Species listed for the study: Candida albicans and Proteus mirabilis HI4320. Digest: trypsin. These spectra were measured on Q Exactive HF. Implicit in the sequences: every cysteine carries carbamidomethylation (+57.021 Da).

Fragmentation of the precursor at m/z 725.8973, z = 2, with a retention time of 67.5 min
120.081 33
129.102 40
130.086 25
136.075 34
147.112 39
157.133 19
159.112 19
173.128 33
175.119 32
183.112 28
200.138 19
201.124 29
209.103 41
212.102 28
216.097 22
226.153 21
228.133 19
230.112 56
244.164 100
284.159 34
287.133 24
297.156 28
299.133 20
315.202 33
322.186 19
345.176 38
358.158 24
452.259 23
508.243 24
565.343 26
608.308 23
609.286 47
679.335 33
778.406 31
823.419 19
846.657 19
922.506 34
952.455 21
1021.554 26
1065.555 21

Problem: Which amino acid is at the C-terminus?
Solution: Lysine, K.

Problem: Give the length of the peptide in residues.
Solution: The peptide has 13 residues.

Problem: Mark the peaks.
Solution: 244.164 (y2) | 129.102 (y1-H2O) | 147.112 (y1) | 284.159 (b3-H2O) | 173.128 (a2) | 315.202 (y3) | 201.124 (b2) | 183.112 (b2-H2O) | 1021.554 (y9) | 565.343 (y5) | 130.086 (y1-NH3) | 358.158 (internal DEI) | 452.259 (y4) | 226.153 (y2-H2O) | 322.186 (internal LHA)

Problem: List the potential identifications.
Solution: LSTQVDEILHAPK
Confidence: very high

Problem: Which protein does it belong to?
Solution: Type VI secretion system contractile sheath large subunit (PMI0748, B4ET60, Proteus mirabilis), residues 83 to 95.

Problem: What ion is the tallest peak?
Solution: The peak at m/z 244.164 comes from y2, that is, the last 2 residues (PK), charge 1+.